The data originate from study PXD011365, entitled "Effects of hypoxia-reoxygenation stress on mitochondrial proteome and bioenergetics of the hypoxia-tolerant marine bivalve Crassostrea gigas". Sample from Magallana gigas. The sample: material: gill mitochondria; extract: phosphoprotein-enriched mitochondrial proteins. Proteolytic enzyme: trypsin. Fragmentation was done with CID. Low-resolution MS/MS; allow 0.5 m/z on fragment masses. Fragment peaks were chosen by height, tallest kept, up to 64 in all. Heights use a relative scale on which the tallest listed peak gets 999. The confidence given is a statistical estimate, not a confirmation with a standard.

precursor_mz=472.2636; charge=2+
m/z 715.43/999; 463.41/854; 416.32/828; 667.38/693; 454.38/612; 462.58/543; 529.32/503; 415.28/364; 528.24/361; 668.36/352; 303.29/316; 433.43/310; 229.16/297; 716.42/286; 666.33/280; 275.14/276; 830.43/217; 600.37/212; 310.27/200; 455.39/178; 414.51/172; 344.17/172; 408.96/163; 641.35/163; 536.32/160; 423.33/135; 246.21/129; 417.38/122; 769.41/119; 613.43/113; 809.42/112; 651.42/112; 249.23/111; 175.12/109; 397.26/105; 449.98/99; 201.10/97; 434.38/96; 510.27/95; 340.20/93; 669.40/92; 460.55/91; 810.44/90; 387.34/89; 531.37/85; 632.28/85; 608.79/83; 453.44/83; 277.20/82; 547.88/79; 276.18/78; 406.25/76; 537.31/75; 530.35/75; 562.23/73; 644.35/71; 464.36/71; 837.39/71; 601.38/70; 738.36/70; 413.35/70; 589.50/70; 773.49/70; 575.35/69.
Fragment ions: 175.12 is y1 +R, 303.29 is y2 +Q, 416.32 is y3 +I, 529.32 is y4 +L, 600.37 is y5 +A, 715.43 is y6 +D, 830.43 is y7 +D, 229.16 is b2 +ID, 344.17 is b3 +D, 415.28 is b4 +A, 528.24 is b5 +L, 641.35 is b6 +I, 769.41 is b7 +Q, 397.26 is b4-H2O, 510.27 is b5-H2O, 201.10 is a2, 463.41 is precursor-H2O 2+, 417.38 is y3 13C, 530.35 is y4 13C, 601.38 is y5 13C, 716.42 is y6 13C
Top candidate: IDDALIQR, probability 95%; else IDDALLQR, probability 5%
The sequence fits with Ile and with Leu.
Modifications: none; Elemental formula: C40H70N12O14; Mass error: -0.8 ppm; Matched intensity: 49%; Order taken from the database: none